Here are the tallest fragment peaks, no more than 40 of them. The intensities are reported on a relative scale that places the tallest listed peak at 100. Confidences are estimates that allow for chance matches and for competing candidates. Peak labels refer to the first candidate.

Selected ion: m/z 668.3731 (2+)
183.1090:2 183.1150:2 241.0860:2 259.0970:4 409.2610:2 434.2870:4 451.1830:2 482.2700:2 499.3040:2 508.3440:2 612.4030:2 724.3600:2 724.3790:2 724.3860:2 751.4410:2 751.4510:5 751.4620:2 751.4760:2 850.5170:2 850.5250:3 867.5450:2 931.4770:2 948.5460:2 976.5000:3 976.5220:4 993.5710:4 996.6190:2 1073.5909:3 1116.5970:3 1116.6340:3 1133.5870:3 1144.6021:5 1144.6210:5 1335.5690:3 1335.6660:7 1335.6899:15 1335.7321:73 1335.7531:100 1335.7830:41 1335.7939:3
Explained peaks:
1335.7531 precursor
1144.6021 b10-NH3
993.5710 b8
976.5220 b8-NH3
434.2870 y8++
1073.5909 b9-NH3
850.5250 y8-NH3
499.3040 y5
183.1150 a2
867.5450 y8
612.4030 y6
996.6190 y9
724.3600 b6
751.4620 y7-NH3
482.2700 y5-NH3
451.1830 b4-H2O
Matches:
- (-17.03)-QVEEVRIRPAVG | very likely, 90%
Mods: cyclisation to pyroglutamate on the N-terminus
Formula: C58H98N18O18
Calculated monoisotopic mass: 1334.7306 Da
Mass error: +0.7 ppm
Explained intensity: 43%
Protein: Lysyl oxidase homolog 3 (LOXL3, P58215)
Protein positions: 165-176
Protein's organism: Homo sapiens
Order taken from the database: Q1-E3, V5-R6, P9-G12

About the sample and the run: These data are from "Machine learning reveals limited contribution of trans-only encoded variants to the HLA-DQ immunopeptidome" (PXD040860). The material is from Homo sapiens. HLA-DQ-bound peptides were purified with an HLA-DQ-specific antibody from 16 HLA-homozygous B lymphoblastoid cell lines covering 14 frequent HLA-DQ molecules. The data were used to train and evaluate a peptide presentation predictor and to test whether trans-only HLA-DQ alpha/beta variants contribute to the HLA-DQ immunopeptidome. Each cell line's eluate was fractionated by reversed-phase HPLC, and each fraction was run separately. The sample: run type: fraction series; strain: IHW09100; material: HLA-homozygous B lymphoblastoid cells; medium: RPMI with 15% fetal bovine serum and sodium pyruvate; extract: HLA-DQ-bound peptides (SPVL3 antibody affinity eluate); fraction: RP-HPLC fraction 19. Digestion: none; peptides measured without protease treatment. The peptides were measured on TripleTOF 5600.